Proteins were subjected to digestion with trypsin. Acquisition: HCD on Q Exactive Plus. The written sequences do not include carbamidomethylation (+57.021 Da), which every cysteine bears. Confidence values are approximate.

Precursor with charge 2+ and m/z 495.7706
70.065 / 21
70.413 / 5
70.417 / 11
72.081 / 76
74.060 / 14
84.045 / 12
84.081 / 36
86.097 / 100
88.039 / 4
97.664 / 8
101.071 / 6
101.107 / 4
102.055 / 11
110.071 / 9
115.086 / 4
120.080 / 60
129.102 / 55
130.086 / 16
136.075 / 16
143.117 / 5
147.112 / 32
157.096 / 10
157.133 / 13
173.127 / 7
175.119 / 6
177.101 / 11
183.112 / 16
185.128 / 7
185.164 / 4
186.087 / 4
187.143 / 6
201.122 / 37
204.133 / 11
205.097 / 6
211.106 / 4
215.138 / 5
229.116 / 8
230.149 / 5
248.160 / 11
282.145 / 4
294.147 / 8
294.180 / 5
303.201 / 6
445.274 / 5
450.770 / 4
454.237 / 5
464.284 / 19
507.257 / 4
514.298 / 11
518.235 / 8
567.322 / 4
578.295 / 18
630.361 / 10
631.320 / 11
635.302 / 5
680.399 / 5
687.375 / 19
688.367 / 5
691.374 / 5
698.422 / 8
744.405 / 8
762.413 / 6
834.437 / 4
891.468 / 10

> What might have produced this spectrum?
EVAIANVM(ox)K
Estimated confidence: 0.90
Alternatives: none

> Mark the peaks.
y1 at 147.112, y2 at 294.147, y4 at 507.257, y5 at 578.295, y6 at 691.374, y7 at 762.413, b2 at 229.116, y1-H2O at 129.102, y1-NH3 at 130.086, y2-CH4SO at 230.149, y5-CH4SO at 514.298, b2-H2O at 211.106, b3-H2O at 282.145, a1 at 102.055, a2 at 201.122, imm(V) at 72.081, imm(E-H2O) at 84.045, imm(K-NH3) at 84.081, imm(L/I) at 86.097, imm(K) at 101.107

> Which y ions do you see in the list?
y1, y2, y4, y5, y6 and y7.